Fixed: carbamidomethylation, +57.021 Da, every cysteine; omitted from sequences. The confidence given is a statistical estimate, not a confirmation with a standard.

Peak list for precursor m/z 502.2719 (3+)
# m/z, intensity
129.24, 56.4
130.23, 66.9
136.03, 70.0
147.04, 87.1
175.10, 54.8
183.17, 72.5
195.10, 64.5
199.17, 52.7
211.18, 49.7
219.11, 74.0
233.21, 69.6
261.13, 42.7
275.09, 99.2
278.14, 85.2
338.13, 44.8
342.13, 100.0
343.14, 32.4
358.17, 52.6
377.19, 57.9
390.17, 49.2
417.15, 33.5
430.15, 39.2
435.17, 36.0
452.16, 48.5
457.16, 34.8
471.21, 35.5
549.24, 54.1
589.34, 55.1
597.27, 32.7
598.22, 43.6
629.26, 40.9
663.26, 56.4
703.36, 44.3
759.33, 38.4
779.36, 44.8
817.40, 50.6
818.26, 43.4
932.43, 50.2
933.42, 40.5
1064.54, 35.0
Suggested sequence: VFGHLQSM(+15.99)LVVMK [secure]
Mods: oxidation on M8 | Elemental formula: C68H113N17O17S2 | Bond coverage: 7 of 12 | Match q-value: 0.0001 | Protein match: Argininosuccinate lyase (argH, Q118A3) | Location: 302-314 | Species: Trichodesmium erythraeum | Measured neutral mass: 1503.794 Da | Residues the ladder does not order: F2-H4, L5-Q6, S7-M8, L9-V10
Explained peaks: 147.04 (y1), 219.11 (a2), 278.14 (y2), 342.13 (b6^2+), 377.19 (y3), 589.34 (y5), 703.36 (y12^2+), 1064.54 (y9)

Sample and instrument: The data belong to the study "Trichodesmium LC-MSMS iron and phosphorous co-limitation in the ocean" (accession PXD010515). This one is from Trichodesmium erythraeum IMS101. Conditions of this sample: strain: IMS101. Protease for the digest: trypsin. Data acquired on Orbitrap Fusion. The fragment scans are low resolution (about ±0.5 m/z).